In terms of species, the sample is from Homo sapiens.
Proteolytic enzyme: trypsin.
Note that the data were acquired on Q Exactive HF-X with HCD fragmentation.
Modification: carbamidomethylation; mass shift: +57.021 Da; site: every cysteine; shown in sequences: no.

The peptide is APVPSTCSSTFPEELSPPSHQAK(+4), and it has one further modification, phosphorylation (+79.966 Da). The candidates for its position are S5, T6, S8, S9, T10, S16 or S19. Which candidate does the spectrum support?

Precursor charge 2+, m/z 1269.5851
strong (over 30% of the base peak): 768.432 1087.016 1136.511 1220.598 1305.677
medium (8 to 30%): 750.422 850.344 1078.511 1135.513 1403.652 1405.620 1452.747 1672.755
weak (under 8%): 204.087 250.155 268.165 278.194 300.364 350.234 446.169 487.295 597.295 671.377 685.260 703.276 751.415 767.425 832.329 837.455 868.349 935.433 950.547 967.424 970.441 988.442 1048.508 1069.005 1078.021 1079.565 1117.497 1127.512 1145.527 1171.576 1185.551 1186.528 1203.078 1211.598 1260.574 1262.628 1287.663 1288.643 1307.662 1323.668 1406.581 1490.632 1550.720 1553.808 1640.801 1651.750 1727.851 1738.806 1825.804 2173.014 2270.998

The location is S16: APVPSTCSSTFPEELS(ph)PPSHQAK(+4). There is a fit between y6 at 671.377 and y7 at 768.432 and S16, and none between y6 at 671.377 and y7 at 768.432 and S19. Looking at y8 at 935.433, b11 at 1135.513 and y12 at 1403.652, the match is with S16, not with T10. The ion evidence from y8 at 935.433, b11 at 1135.513 and y12 at 1403.652 matches a modified S16 and not a modification on S9.

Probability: 99%
Fragment annotation: 250.155 [b3-H2O]; 268.165 [b3]; 350.234 [y3]; 446.169 [internal-PSTC]; 487.295 [y4]; 671.377 [y6]; 750.422 [y7-H2O]; 751.415 [y7-NH3]; 768.432 [y7]; 837.455 [y8-H3PO4]; 935.433 [y8]; 950.547 [y9-H3PO4]; 970.441 [b10-H2O]; 988.442 [b10]; 1048.508 [y9]; 1079.565 [y10-H3PO4]; 1087.016 [y20-H3PO4^2]; 1117.497 [b11-H2O]; 1135.513 [b11]; 1145.527 [b22-H3PO4^2]; 1185.551 [y21^2]; 1220.598 [parent-H3PO4^2]; 1260.574 [parent-H2O^2]; 1305.677 [y12-H3PO4]; 1403.652 [y12]; 1452.747 [y13-H3PO4]; 1490.632 [b14]; 1550.720 [y13]; 1553.808 [y14-H3PO4]; 1640.801 [y15-H3PO4]; 1651.750 [y14]; 1672.755 [b16-H3PO4]; 1727.851 [y16-H3PO4]; 1738.806 [y15]; 1825.804 [y16]; 2173.014 [y20-H3PO4]; 2270.998 [y20]